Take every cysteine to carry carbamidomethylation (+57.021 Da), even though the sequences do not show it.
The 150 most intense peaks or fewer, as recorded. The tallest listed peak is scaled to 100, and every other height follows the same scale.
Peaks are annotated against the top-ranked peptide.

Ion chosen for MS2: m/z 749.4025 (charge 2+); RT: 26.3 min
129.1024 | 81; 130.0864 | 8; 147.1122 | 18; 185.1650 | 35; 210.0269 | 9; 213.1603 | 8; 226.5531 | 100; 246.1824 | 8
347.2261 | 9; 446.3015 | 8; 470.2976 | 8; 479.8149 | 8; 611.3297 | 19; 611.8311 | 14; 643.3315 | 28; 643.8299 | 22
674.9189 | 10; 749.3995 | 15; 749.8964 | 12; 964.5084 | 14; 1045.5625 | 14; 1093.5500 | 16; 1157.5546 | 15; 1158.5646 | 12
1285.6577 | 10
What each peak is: y1 +K = 147.1122; y2 +V = 246.1824; y3 +T = 347.2261; y4 +V = 446.3015; y10 = 1157.5546; y11 +K = 1285.6577; y11(2+) = 643.3315; b2 +LV = 213.1603; b4 +KE = 470.2976; y1-H2O = 129.1024; y1-NH3 = 130.0864; y9-CH4SO = 964.5084; y10-CH4SO = 1093.5500; y11-CH4SO(2+) = 611.3297; a2 = 185.1650; y11-CH4SO(2+)+i = 611.8311; y11(2+)+i = 643.8299; y10+i = 1158.5646
Candidate peptides:
1. LVKEGNM(+15.99)YTVTVK (99%)
Modifications: oxidation on M7
Share of listed intensity explained: 66%
Cleavages seen: 7 of 12
Order not fixed by the main ion series: L1-V2, G5-T9

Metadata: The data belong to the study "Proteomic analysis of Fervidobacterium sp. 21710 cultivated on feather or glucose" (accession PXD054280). The study asks which enzymes the thermophilic anaerobic bacterium Fervidobacterium sp. 21710 uses to degrade chicken feather keratin. Cells were grown with feather or glucose as sole carbon source, and both the cellular proteome and the exoproteome were analysed by label-free shotgun proteomics and compared between feather and glucose cultures. Experimental condition: organism: Fervidobacterium sp; strain: DSM 21710; genome: CP126500. Digestion protease: trypsin. The instrument was Orbitrap Exploris 480.